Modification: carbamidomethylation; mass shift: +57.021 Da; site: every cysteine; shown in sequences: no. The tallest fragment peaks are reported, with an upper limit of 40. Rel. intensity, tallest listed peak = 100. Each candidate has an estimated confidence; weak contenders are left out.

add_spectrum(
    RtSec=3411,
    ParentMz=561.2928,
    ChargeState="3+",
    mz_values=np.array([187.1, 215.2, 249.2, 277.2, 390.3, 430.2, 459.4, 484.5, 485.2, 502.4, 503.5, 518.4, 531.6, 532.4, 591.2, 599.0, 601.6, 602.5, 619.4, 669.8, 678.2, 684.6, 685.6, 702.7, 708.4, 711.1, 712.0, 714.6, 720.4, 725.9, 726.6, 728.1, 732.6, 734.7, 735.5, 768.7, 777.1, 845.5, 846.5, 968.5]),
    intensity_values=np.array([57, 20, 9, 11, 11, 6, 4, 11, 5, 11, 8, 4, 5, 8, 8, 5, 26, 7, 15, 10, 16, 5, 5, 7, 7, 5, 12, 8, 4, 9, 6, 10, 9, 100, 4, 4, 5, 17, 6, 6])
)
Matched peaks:
601.6: y5
714.6: y6 +L
678.2: y12(2+)
734.7: y13(2+) +I
215.2: b2 +TI
968.5: b9
712.0: b13(2+)
768.7: b14(2+) +L
532.4: b10-H2O(2+)
187.1: a2
502.4: y4 or b5
602.5: y5+i
Proposed sequence: TIISSSNENLVQNLK with a sodium ion in place of a proton (+21.982 Da) (unlocalised) [0.40]

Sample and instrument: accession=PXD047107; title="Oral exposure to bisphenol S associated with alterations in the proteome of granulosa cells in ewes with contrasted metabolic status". The specimen is from Ovis aries. Recorded for this sample: strain: Ile-de-France; material: granulosa cells from preovulatory follicles; fraction: gel band 3. The proteins had been digested by trypsin. Instrument | LTQ Orbitrap Velos. Fragments were measured at unit resolution, so match them within 0.5 m/z.